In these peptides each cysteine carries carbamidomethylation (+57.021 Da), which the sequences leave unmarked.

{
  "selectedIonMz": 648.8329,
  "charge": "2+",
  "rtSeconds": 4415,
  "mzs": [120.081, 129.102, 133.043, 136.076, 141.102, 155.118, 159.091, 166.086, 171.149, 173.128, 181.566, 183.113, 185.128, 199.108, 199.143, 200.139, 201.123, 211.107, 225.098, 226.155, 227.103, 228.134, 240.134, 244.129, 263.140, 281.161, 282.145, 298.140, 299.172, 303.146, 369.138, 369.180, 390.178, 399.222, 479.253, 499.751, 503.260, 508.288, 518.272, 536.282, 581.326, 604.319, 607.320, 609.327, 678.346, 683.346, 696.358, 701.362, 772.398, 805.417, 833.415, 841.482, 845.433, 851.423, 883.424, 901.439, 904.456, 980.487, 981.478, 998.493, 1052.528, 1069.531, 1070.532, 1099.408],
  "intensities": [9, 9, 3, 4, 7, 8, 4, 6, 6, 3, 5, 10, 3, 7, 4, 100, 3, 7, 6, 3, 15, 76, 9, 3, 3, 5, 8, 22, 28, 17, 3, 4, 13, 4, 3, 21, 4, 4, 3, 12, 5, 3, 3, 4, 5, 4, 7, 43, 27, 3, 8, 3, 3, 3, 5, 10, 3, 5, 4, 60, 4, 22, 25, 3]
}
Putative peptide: NIAPEAPTLSHF
Conf.: 0.99
Close rivals: n/a
PTMs: none
Molecular formula: C59H89N15O18
Calculated mass: 1295.6510 Da
Bonds covered: 9 of 11
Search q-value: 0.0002
From protein: ELMO domain-containing protein 1 (ELMOD1, Q8N336)
Protein positions: 262-273
Order not fixed by the main ion series: N1-I2, P7-T8
What each peak is: a2 = 200.14, b2 = 228.13, y9 = 998.49, y6 = 701.36, b3 = 299.17, y7 = 772.40, y10 13C = 1070.53, y10 = 1069.53, int APE = 298.14, y9 2+ = 499.75, y2 = 303.15, int PE = 227.10, y3 = 390.18, int PTLSH = 536.28, y8 = 901.44, int LS-H2O = 183.11, immonium F = 120.08, b3-NH3 = 282.15, int PT = 199.11, b2-NH3 = 211.11, y1 = 166.09, int SH = 225.10, b3-H2O = 281.16, y8-H2O = 883.42, y9-H2O = 980.49, int PEAPTL = 609.33, y6-H2O = 683.35, int PTLS = 399.22, y4 = 503.26, int APEA = 369.18, int IA = 185.13, int LS = 201.12, int LS-CO = 173.13

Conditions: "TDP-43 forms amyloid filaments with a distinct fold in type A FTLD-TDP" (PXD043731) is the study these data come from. The sample was prepared from Homo sapiens. Enzyme used for proteolysis: chymotrypsin. Which instrument and fragmentation? Orbitrap Eclipse and HCD.